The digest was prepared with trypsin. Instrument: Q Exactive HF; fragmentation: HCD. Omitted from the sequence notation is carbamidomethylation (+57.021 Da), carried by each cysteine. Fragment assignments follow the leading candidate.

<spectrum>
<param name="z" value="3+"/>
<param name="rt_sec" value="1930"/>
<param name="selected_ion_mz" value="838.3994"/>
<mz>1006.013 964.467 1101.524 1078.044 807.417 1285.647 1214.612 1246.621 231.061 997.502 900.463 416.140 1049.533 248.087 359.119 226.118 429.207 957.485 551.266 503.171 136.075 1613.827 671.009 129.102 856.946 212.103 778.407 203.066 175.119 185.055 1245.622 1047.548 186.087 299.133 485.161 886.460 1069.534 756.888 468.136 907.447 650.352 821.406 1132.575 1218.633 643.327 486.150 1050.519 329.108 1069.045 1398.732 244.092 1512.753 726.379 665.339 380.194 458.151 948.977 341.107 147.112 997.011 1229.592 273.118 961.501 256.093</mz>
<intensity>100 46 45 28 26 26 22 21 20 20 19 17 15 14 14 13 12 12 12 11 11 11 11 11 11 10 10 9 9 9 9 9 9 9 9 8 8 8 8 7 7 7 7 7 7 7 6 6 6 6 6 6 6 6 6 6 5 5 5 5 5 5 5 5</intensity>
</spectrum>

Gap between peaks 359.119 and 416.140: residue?
The spacing of 57.021 matches glycine (G), whose residue mass is 57.021.

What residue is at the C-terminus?
That is arginine (R).

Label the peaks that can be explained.
y1 = 175.119, int(QG) = 186.087, a2 = 203.066, int(PN) = 212.103, b2 = 231.061, int(DQ) = 244.092, int(QGS) = 273.118, int(SPN) = 299.133, b3-H2O = 341.107, b3 = 359.119, b4 = 416.140, b5-H2O = 485.161, b5-NH3 = 486.150, b5 = 503.171, y10(2+) = 551.266, y12(2+) = 643.327, y6 = 650.352, y14(2+) = 756.888, y7 = 778.407, y15(2+) = 807.417, y16(2+) = 856.946, y17(2+) = 900.463, y8 = 907.447, y18-NH3(2+) = 948.977, y18(2+) = 957.485, y9 = 964.467, y19-H2O(2+) = 997.011, y19-NH3(2+) = 997.502, y19(2+) = 1006.013, y20(2+) = 1049.533, y21-H2O(2+) = 1069.045, y21-NH3(2+) = 1069.534, y21(2+) = 1078.044, y10 = 1101.524, y11 = 1214.612, y12 = 1285.647, y13 = 1398.732, y15 = 1613.827

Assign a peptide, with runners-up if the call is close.
DDQGSPNSVTNLALHGEQATTTTR
Reliability: very high

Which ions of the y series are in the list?
y1, y6, y7, y8, y9, y10, y11, y12, y13, y14, y15, y16, y17, y18, y19, y20 and y21.

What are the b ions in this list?
b2, b3, b4 and b5.

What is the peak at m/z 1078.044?
m/z 1078.044: y21(2+), the last 21 residues (GSPNSVTNLALHGEQATTTTR), charge 2+.

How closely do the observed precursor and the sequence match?
Calculation gives m/z 838.4003, hence an error of -1.0 ppm.